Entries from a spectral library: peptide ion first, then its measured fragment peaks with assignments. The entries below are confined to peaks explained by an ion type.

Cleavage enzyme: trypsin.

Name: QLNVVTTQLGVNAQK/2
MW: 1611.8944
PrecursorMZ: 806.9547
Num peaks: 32
129.1023 185 y1-H2O
147.1127 131 y1
186.1237 162 internal NV-CO
214.1192 132 internal NV
214.1548 522 a2
224.1386 114 b2-H2O
225.1227 140 b2-NH3
242.1497 477 b2
271.1401 86 internal GVN
327.2019 98 internal LNV
338.1814 178 b3-H2O
339.1659 570 b3-NH3
346.2089 120 y3
356.1926 411 b3
427.2669 109 a4
437.2509 216 b4-H2O
438.2349 479 b4-NH3
455.2608 320 b4
460.2513 361 y4
536.3198 92 b5-H2O
537.3051 156 b5-NH3
616.3410 463 y6
729.4246 329 y7
797.9500 356 parent-H2O++
840.4596 122 y8-NH3
857.4872 144 y8
958.5322 340 y9
1042.5575 86 y10-NH3
1059.5781 999 y10
1158.6473 732 y11
1257.7174 177 y12
1371.7563 319 y13
Est. probability: 99%

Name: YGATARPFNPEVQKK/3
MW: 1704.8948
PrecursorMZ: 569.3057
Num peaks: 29
129.1022 229 y1-H2O
130.0862 51 y1-NH3
136.0756 999 immonium Y
145.0970 76 internal AT-CO
147.1124 111 y1
155.0812 15 internal AT-H2O
173.0923 67 internal AT
193.0976 104 a2
221.0921 354 b2
227.1016 21 internal PE
228.1340 18 internal VQ
275.2076 64 y2
292.1283 64 b3
364.7188 92 y6++
385.2569 15 y3-H2O
403.2652 19 y3
502.3344 55 y4
657.3711 97 y11++
699.3831 18 y12-NH3++
707.8918 280 y12++
728.4278 104 y6
734.4047 36 y13-H2O++
734.8987 48 y13-NH3++
743.4111 258 y13++
762.9121 50 y14-H2O++
763.4134 137 y14-NH3++
771.9216 683 y14++
978.4800 54 b9
1086.5945 14 y9
Est. probability: 99%